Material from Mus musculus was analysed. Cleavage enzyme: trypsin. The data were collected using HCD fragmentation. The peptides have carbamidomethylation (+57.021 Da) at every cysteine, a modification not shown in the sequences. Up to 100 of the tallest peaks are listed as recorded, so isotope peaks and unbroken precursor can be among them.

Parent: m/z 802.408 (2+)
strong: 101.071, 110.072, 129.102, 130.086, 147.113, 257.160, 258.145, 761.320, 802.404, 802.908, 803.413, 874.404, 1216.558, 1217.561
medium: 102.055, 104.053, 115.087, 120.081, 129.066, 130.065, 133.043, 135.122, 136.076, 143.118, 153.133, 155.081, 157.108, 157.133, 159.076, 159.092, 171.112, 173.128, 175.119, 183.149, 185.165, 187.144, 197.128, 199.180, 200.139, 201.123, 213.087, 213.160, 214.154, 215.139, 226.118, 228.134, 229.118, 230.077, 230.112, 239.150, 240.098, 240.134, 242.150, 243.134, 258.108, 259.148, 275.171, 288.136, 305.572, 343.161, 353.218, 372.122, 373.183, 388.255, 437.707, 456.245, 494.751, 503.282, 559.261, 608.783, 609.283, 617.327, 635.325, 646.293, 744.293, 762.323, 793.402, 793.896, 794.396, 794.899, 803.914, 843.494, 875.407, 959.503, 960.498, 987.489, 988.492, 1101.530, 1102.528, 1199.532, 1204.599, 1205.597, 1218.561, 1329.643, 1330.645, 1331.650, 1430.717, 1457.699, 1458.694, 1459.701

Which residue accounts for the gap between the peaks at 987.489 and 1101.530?
The gap is 114.041, which matches asparagine (N), residue mass 114.043.

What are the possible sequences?
RSEWSDLLNDLQK
Confidence: 0.99

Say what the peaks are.
| m/z | ion |
|---|---|
| 101.071 | imm(Q) |
| 102.055 | imm(E) |
| 129.102 | y(1)-18 |
| 130.086 | y(1)-17 |
| 147.113 | y(1) |
| 159.092 | imm(W) |
| 200.139 | int. LN-28 |
| 201.123 | int. DL-28 |
| 214.154 | int. LQ-28 |
| 228.134 | int. LN |
| 229.118 | int. DL |
| 230.077 | int. ND |
| 242.150 | int. LQ |
| 257.160 | y(2)-18 |
| 258.145 | y(2)-17 |
| 259.148 | y(2)-17 13C |
| 275.171 | y(2) |
| 343.161 | int. LND |
| 373.183 | b(3) |
| 388.255 | y(3) |
| 437.707 | b(7)(2+) |
| 456.245 | int. DLLN |
| 503.282 | y(4) |
| 559.261 | b(4) |
| 608.783 | b(10)(2+) |
| 609.283 | b(10)(2+) 13C |
| 617.327 | y(5) |
| 646.293 | b(5) |
| 744.293 | b(6)-17 |
| 761.320 | b(6) |
| 762.323 | b(6) 13C |
| 793.402 | prec-18(2+) |
| 793.896 | prec-17(2+) |
| 794.396 | prec-17(2+) 13C |
| 794.899 | prec-17(2+) 13C2 |
| 802.404 | prec(2+) |
| 802.908 | prec(2+) 13C |
| 803.413 | prec(2+) 13C2 |
| 803.914 | prec(2+) 13C3 |
| 843.494 | y(7) |
| 874.404 | b(7) |
| 875.407 | b(7) 13C |
| 987.489 | b(8) |
| 988.492 | b(8) 13C |
| 1101.530 | b(9) |
| 1102.528 | b(9) 13C |
| 1199.532 | b(10)-17 |
| 1216.558 | b(10) |
| 1217.561 | b(10) 13C |
| 1218.561 | b(10) 13C2 |
| 1329.643 | b(11) |
| 1330.645 | b(11) 13C |
| 1331.650 | b(11) 13C2 |
| 1457.699 | b(12) |
| 1458.694 | b(12) 13C |
| 1459.701 | b(12) 13C2 |

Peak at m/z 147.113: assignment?
The peak at m/z 147.113 is assigned to y(1), which represents the last residue (K), charge 1+.

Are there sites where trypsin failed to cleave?
Yes, 1: after R1.